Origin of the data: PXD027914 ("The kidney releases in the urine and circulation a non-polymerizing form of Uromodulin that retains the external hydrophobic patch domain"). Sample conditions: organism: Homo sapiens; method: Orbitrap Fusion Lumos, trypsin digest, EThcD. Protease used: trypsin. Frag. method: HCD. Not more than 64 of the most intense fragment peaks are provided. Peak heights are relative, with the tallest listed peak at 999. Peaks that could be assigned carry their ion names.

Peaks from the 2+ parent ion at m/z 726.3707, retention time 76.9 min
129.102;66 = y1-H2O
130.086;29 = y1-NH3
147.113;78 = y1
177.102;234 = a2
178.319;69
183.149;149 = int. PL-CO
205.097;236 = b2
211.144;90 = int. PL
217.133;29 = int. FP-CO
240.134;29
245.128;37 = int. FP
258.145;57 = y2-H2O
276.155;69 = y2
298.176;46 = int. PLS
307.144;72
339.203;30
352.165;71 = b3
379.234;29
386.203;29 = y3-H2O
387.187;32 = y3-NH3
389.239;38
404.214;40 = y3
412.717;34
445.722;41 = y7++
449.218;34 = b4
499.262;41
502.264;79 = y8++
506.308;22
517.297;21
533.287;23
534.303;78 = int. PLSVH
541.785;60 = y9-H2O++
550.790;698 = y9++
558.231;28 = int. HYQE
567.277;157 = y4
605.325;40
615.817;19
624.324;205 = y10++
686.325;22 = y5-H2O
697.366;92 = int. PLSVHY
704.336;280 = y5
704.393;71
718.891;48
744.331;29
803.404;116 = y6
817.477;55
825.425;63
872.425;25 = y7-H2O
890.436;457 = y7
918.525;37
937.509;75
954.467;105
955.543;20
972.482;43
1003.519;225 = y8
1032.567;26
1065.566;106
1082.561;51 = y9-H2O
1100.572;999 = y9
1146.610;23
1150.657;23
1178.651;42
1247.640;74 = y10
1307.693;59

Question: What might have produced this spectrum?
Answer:
* GFFPLSVHYQEK (confidence 99%)

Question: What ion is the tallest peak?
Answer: That peak, m/z 1100.572, is y9: the last 9 residues (PLSVHYQEK), charge 1+.

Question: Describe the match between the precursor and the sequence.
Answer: theoretical_mz=726.3695; error=+1.6 ppm.

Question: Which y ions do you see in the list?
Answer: y1, y2, y3, y4, y5, y6, y7, y8, y9 and y10.